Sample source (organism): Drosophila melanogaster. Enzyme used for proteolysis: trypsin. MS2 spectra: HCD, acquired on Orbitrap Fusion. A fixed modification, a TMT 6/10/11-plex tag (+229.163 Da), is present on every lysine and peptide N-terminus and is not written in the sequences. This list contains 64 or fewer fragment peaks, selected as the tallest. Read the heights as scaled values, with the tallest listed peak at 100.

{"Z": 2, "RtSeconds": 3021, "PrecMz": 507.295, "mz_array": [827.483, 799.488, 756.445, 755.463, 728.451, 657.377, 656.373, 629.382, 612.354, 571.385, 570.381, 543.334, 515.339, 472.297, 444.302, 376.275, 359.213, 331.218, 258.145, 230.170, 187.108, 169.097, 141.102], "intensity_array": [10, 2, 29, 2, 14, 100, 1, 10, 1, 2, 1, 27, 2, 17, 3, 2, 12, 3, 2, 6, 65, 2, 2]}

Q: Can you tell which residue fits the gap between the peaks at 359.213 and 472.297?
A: The gap is 113.084, which matches leucine or isoleucine (L/I), residue mass 113.084.

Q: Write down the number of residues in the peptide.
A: 8 amino acid residues.

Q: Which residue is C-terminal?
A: The residue is alanine (A).

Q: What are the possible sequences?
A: ELANVAPA (confidence 0.99)

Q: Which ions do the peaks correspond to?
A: y2+ = 187.108; y3+ = 258.145; b1+ = 359.213; b2+ = 472.297; b3+ = 543.334; b4+ = 657.377; b5+ = 756.445; b6+ = 827.483; y2-H2O+ = 169.097; a1+ = 331.218; a2+ = 444.302; a3+ = 515.339; a4+ = 629.382; a5+ = 728.451; a6+ = 799.488; cleaved tag = 230.170

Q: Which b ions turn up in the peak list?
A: b1, b2, b3, b4, b5 and b6.

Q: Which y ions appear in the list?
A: y2 and y3.

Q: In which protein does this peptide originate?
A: FI07923p (Karybeta3, Q9VN44), residues 1098 to 1105.

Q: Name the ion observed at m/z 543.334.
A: You are looking at b3+ at m/z 543.334, which corresponds to the first 3 residues (ELA), charge 1+.